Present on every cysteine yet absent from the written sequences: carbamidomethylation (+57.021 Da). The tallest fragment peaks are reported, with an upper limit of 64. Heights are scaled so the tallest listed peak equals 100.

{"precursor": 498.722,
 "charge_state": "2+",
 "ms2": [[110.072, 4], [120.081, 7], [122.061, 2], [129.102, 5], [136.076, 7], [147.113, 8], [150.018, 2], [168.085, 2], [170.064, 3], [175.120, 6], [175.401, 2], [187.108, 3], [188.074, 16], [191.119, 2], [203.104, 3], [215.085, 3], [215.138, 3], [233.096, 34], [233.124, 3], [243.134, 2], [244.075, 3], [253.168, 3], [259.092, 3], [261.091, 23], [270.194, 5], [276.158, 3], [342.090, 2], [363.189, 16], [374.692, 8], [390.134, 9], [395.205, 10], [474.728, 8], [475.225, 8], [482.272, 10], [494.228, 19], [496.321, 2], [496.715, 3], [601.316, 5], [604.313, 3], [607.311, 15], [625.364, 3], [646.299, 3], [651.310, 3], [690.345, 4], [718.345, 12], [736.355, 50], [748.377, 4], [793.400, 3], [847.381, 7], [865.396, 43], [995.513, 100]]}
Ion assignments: 736.36 y6, 865.40 y7, 233.10 a2, 261.09 b2, 494.23 y4, 363.19 y3, 607.31 y5, 718.35 y6-H2O, 390.13 b3, 147.11 y1, 847.38 y7-H2O, 129.10 y1-H2O, 276.16 y2, 215.14 int EI-CO, 259.09 int EE, 243.13 int EI
Candidate sequences:
1. MEEIMSEK - 0.99
Modified residues: none
Elemental formula: C40H69N9O16S2
Calculated monoisotopic mass: 995.4304 Da
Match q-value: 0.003
Protein: Probable ATP-dependent RNA helicase DDX5 (DDX5, P17844)
Protein positions: 333-340
Observed mass: 995.429 Da
Specificity: one end was not made by the enzyme

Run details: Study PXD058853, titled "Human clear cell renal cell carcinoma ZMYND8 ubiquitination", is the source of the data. This one is from Homo sapiens. The study asks how the ubiquitin ligase adaptor SPOP modifies ZMYND8 in clear cell renal cell carcinoma and drives mTOR inhibitor resistance. For this dataset, tagged ZMYND8 was co-expressed with ubiquitin and SPOP in 293T cells and immunopurified (anti-HA or anti-Flag) to map ubiquitination sites. Experimental condition: strain: HEK293T; material: cell lysate immunoprecipitate; genotype: overexpression of tagged ZMYND8, ubiquitin and SPOP. Protease: trypsin. Spectrometer: LTQ Orbitrap Elite. These are deconvoluted peaks, so an ion of higher charge, the precursor included, can appear at its 1+ m/z.